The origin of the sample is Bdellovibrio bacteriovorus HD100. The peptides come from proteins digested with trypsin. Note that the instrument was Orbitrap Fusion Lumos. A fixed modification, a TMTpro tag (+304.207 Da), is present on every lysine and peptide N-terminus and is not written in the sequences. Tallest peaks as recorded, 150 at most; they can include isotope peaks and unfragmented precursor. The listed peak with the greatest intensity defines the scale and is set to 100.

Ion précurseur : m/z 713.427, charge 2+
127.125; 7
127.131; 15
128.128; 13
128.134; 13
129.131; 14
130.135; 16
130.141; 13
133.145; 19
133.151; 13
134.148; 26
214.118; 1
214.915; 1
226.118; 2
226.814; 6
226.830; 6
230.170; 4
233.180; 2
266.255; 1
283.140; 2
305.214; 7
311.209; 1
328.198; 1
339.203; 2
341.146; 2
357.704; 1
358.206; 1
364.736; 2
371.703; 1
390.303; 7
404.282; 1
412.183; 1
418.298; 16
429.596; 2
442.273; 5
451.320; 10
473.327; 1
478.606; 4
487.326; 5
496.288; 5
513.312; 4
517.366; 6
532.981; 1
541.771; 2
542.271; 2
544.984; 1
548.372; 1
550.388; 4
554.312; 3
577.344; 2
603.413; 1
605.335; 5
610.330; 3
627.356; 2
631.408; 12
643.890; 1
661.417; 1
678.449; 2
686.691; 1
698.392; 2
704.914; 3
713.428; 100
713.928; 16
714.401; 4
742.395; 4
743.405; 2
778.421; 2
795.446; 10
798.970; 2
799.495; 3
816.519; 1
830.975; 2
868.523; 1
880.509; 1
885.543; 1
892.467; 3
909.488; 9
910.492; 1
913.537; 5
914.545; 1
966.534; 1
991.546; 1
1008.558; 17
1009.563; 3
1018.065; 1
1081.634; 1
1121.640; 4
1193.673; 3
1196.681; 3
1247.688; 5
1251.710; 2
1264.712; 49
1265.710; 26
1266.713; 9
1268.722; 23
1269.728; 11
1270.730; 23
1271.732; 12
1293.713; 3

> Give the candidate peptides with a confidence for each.
  IVNPANPAGLR (0.99)

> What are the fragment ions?
713.428 = parent^2 | 134.148 = reporter | 133.145 = reporter | 1008.558 = y10 | 418.298 = b1 | 713.928 = parent^2 iso1 | 130.135 = reporter | 127.131 = reporter | 129.131 = reporter | 133.151 = reporter | 130.141 = reporter | 128.134 = reporter | 128.128 = reporter | 631.408 = b3 | 795.446 = y8 | 909.488 = y9 | 390.303 = a1 | 127.125 = reporter | 305.214 = intact tag | 517.366 = b2 | 496.288 = y5-17 | 913.537 = b6 | 513.312 = y5 | 799.495 = b5 | 704.914 = parent-17^2 | 610.330 = y6-17 | 892.467 = y9-17 | 1009.563 = y10 iso1 | 778.421 = y8-17 | 283.140 = internal NPA | 226.118 = internal PAG | 627.356 = y6 | 698.392 = y7 | 339.203 = internal PAGL | 910.492 = y9 iso1 | 914.545 = b6 iso1 | 328.198 = y3-17 | 603.413 = a3 | 885.543 = a6 | 1081.634 = b8

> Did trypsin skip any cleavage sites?
Count: 0.

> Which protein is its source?
Putative hemagglutinin/hemolysin-related protein (Bd0688, Q6MQ00), residues 855 to 865.

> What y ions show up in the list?
y5, y6, y7, y8, y9 and y10.

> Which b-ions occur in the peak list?
b1, b2, b3, b5, b6 and b8.